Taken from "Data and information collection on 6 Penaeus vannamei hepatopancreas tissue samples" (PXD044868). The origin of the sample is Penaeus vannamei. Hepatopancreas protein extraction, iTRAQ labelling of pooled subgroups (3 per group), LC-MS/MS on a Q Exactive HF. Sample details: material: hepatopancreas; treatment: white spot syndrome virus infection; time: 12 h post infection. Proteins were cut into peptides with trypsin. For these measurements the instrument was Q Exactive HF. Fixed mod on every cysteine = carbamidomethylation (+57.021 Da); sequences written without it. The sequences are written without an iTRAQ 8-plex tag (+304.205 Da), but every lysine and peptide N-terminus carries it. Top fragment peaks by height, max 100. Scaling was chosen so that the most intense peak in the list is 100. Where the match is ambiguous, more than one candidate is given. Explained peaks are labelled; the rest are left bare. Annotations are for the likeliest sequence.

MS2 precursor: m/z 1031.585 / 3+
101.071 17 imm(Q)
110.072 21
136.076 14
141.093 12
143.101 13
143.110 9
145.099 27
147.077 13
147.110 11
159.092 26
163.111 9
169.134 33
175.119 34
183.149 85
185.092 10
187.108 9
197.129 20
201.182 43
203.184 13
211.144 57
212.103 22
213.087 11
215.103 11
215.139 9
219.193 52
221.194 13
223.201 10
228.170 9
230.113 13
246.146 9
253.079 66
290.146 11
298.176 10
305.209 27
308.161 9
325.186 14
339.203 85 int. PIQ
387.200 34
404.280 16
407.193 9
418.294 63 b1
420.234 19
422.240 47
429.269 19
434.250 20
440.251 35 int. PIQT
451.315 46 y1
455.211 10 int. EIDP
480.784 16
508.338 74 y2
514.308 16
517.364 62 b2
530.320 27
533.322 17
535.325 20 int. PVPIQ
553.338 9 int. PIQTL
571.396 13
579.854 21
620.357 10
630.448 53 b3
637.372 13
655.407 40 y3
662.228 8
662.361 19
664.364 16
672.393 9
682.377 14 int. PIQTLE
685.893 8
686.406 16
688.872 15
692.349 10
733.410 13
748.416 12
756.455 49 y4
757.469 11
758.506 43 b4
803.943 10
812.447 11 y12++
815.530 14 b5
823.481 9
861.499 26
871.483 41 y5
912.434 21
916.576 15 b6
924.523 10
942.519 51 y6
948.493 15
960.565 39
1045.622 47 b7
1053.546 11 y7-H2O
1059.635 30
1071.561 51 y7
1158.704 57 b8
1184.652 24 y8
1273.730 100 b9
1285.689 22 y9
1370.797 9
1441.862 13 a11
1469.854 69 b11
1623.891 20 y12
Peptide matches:
- LVIQGTEIDPVPIQTLEADTFGK, 0.99
Modifications: only the fixed ones | Elemental formula: C126[13C]14H230N32[15N]2O43 | Matched intensity: 46% | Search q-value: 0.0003 | Residues whose order the peaks leave open: P10-V11, P12-Q14